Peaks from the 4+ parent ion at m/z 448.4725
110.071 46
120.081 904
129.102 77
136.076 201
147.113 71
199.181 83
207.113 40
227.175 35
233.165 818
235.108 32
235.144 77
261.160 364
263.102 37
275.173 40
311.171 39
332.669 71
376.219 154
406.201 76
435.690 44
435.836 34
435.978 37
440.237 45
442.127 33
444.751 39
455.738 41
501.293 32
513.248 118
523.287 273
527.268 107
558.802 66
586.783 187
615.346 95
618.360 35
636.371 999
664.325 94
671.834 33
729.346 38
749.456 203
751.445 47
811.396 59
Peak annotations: y4 = 440.237, y5 +S = 527.268, y6 +H = 664.325, y6++ = 332.669, y7 +F = 811.396, y7++ = 406.201, y8++ +V = 455.738, y9++ +D = 513.248, y10++ +F = 586.783, y12++ +GI = 671.834, y13++ +D = 729.346, a2 = 235.144, imm. H = 110.071, imm. F = 120.081, imm. Y = 136.076
Best candidate: VYADGIFDVFHSGHAR, firm
Modified residues: none; Chemical formula: C82H115N23O23; Monoisotopic mass: 1789.8536 Da; Mass error: +4.1 ppm; Explained intensity: 36%; Measured neutral mass: 1789.861 Da; Order taken from the database: V1-A3, G5-I6, G13-R16

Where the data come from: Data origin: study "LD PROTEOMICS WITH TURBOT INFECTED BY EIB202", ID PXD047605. Sample: Scophthalmus maximus. Turbot were injected intraperitoneally with PBS, live Edwardsiella piscicida EIB202, or inactivated EIB202 to test how immune stimulation changes the liver lipid droplet proteome. Liver lipid droplets were isolated 48 hours after injection and analysed by label-free quantitative proteomics. Sample details: material: liver lipid droplets; time: 48 hours post-injection; treatment: PBS injection (control). The enzyme used for digestion was trypsin. Spectra from Q Exactive HF, fragmentation method HCD.